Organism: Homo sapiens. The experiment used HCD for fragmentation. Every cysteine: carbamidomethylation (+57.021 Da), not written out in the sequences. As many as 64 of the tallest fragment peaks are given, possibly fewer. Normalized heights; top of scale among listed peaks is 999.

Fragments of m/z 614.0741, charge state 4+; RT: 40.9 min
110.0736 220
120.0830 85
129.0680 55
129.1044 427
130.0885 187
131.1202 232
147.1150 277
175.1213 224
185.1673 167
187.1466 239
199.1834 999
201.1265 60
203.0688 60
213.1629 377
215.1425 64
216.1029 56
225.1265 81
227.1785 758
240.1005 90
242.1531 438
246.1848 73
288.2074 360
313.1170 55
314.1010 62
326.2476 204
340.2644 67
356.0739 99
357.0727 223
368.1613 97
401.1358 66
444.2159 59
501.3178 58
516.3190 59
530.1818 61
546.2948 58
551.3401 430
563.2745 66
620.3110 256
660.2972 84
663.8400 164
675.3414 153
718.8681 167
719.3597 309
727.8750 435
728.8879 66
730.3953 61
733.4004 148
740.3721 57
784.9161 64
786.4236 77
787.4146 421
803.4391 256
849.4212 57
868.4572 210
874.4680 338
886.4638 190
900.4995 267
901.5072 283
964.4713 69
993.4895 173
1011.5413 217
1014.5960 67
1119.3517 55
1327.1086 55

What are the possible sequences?
#1 LLLQSDDTIQDSLHAKEEELR	99%

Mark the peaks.
ion	m/z
y1	175.1213
y2	288.2074
y4	546.2948
y5	675.3414
y6	803.4391
y7	874.4680
y8	1011.5413
y11++	663.8400
y12++	727.8750
y17++	993.4895
b2	227.1785
b3	340.2644
b8	886.4638
y12-H2O++	718.8681
y12-NH3++	719.3597
b8-H2O	868.4572
a2	199.1834
int. TI-CO	187.1466
int. SL	201.1265
int. SD	203.0688
int. TI	215.1425
int. QS	216.1029
int. LQ	242.1531
int. LQSD	444.2159
H immonium	110.0736

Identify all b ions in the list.
b2, b3 and b8.

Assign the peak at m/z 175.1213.
Peak at m/z 175.1213, assigned y1: the last residue (R), charge 1+.

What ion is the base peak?
The signal at m/z 199.1834 corresponds to a2, namely the first 2 residues (LL), charge 1+, minus CO.

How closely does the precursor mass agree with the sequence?
By calculation the m/z is 614.0684, which means an error of +9.3 ppm.